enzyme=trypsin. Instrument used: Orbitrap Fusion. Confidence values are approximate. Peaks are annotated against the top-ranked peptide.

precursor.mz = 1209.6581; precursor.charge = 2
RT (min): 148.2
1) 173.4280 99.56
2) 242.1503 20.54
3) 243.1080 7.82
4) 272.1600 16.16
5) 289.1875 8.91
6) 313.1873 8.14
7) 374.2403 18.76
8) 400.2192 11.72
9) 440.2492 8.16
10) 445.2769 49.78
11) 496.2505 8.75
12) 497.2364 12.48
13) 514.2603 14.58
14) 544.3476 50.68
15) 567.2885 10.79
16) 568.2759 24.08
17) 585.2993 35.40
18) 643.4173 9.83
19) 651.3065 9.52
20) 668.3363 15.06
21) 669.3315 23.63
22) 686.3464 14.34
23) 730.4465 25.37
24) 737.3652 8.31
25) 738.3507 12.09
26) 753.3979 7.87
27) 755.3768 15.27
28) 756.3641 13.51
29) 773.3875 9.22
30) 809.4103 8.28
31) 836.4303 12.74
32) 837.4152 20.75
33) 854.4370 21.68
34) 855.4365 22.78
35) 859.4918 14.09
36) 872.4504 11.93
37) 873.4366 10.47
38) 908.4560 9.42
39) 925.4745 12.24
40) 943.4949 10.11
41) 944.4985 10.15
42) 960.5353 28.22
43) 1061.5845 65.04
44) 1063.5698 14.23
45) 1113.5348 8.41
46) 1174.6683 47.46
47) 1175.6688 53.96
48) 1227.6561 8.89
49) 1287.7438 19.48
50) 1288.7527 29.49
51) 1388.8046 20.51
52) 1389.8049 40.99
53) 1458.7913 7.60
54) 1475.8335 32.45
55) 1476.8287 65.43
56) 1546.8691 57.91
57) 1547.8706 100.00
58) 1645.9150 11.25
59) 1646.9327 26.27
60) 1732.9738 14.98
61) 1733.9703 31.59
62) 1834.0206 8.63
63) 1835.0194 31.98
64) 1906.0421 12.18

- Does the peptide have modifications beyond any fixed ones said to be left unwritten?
  No modifications to list.

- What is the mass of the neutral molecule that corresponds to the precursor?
  Using (m/z − 1.00728) × 2, the mass is 2417.302 Da.

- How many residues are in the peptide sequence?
  It has 24 residues.

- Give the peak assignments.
  242.15  int(LQ)
243.11  int(QN)
272.16  b3
313.19  int(ALQ)
374.24  y3
400.22  b4
445.28  y4
496.25  b5-H2O
497.24  b5-NH3
514.26  b5
544.35  y5
567.29  b6-H2O
568.28  b6-NH3
585.30  b6
643.42  y6
668.34  b7-H2O
686.35  b7
730.45  y7
755.38  b8-H2O
773.39  b8
854.44  b9-H2O
855.44  b9-H2O M+1
859.49  y8
872.45  b9
925.47  b10-H2O
943.49  b10
944.50  b10 M+1
960.54  y9
1061.58  y10
1174.67  y11
1175.67  y11 M+1
1287.74  y12
1288.75  y12 M+1
1388.80  y13
1458.79  b15
1475.83  y14
1546.87  y15
1547.87  y15 M+1
1732.97  y17
1834.02  y18

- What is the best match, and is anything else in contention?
  SALQNATSVASTLLTTESVVANIK [very strong, 99%]

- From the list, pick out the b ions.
  b3, b4, b5, b6, b7, b8, b9, b10 and b15.

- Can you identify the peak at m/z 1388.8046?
  Ion y13 is the peak at m/z 1388.8046: the last 13 residues (TLLTTESVVANIK), charge 1+.